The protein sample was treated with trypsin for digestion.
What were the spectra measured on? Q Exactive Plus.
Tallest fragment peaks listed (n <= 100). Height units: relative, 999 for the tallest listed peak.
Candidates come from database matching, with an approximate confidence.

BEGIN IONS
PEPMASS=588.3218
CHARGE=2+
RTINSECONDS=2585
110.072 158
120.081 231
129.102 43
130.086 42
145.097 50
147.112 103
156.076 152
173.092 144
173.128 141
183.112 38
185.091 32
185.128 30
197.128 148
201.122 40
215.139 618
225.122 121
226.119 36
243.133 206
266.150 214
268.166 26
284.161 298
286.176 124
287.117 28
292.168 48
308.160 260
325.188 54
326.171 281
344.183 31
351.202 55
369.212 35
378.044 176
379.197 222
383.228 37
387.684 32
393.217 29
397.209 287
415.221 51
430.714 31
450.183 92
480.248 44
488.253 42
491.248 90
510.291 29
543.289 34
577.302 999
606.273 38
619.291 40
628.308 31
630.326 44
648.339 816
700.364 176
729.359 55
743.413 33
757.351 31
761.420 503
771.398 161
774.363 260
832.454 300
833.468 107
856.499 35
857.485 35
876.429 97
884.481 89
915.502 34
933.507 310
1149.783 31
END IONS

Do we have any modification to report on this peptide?
No.

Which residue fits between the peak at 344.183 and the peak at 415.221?
It works out to 71.038, which fits alanine (A) (residue mass 71.037).

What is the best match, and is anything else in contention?
ELTALVPSSMK
Assignment confidence: very strong, 99%
Other candidates: none

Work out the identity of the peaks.
129.102 y1-H2O
130.086 y1-NH3
145.097 int. TA-CO
147.112 y1
173.092 int. TA
185.091 int. PS
185.128 int. AL
197.128 int. VP
215.139 a2
225.122 b2-H2O
243.133 b2
266.150 int. VPS-H2O
268.166 int. LTA-H2O
284.161 int. VPS
286.176 int. LTA
326.171 b3-H2O
344.183 b3
397.209 b4-H2O
415.221 b4
510.291 b5-H2O
630.326 y6-H2O
648.339 y6
743.413 y7-H2O
761.420 y7
832.454 y8
915.502 y9-H2O
933.507 y9

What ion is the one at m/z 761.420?
The peak at m/z 761.420 is assigned to y7, which represents the last 7 residues (LVPSSMK), charge 1+.

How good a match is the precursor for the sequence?
+1.9 ppm, based on a calculated m/z of 588.3207.

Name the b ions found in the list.
b2, b3 and b4.